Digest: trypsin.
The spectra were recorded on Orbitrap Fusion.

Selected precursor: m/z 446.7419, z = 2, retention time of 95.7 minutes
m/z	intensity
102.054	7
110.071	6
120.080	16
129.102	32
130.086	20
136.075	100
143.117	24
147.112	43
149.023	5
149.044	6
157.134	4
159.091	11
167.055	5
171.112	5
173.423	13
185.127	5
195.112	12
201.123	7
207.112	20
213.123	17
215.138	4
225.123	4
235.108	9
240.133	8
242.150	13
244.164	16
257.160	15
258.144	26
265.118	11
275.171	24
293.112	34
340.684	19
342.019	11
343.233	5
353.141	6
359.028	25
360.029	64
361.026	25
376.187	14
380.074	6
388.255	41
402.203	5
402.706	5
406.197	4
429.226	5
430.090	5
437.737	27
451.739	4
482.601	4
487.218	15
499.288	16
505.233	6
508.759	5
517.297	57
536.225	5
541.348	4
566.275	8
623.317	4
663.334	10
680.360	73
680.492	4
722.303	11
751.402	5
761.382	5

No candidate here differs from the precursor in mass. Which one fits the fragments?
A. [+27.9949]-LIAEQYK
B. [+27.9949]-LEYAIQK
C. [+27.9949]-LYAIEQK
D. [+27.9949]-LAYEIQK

Final answer: D, [+27.9949]-LAYEIQK. Series b and y, matched ions: 2 for A, 5 for B, 5 for C and 10 for D.

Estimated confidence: probable
Fragment assignments:
immonium Y	136.075
y5	680.360
y4	517.297
y1	147.112
y3	388.255
internal YE	293.112
y1-18	129.102
parent-18^2	437.737
y2-17	258.144
y2	275.171
internal AY-28	207.112
y1-17	130.086
y5^2	340.684
b2	213.123
y4-18	499.288
y2-18	257.160
b4-18	487.218
b3	376.187
internal IQ	242.150
b2-18	195.112
internal YE-28	265.118
y5-17	663.334
internal AY	235.108
immonium E	102.054
b4	505.233
y6	751.402
a2	185.127
internal YEI	406.197